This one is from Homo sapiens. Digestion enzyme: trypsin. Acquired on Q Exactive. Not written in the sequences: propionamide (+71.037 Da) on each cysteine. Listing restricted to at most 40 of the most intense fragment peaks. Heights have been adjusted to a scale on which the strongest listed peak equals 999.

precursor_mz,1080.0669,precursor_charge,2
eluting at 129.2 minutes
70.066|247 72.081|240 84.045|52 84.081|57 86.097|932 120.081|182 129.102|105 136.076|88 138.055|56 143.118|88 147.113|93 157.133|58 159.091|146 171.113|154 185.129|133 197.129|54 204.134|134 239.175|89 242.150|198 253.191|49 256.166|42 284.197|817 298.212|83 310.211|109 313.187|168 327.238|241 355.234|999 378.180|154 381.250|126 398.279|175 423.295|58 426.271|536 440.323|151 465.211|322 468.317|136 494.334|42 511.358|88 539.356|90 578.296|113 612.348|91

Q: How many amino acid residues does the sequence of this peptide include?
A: A total of 20 residues.

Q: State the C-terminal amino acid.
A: The residue is lysine (K).

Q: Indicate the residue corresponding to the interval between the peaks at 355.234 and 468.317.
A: The residue mass of leucine or isoleucine (L/I) is 113.084, which matches the gap of 113.083.

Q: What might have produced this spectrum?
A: {"GILAIAWSMADPELLLSCGK": "confident, 99%"}

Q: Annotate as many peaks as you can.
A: [(70.066, "immonium P"), (84.045, "immonium E-H2O"), (84.081, "immonium K-NH3"), (86.097, "immonium L/I"), (129.102, "y1-H2O"), (143.118, "a2"), (147.113, "y1"), (157.133, "int. LA-CO"), (159.091, "immonium W"), (171.113, "b2"), (185.129, "int. LA"), (204.134, "y2"), (256.166, "int. AIA"), (284.197, "b3"), (298.212, "int. ILA"), (327.238, "a4"), (355.234, "b4"), (378.180, "y3"), (440.323, "a5"), (465.211, "y4"), (468.317, "b5"), (511.358, "a6"), (539.356, "b6"), (578.296, "y5")]

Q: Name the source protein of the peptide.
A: Protein transport protein Sec31A (SEC31A, O94979), residues 262 to 281.

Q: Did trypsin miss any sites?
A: Missed cleavages: none.

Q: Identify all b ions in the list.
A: b2, b3, b4, b5 and b6.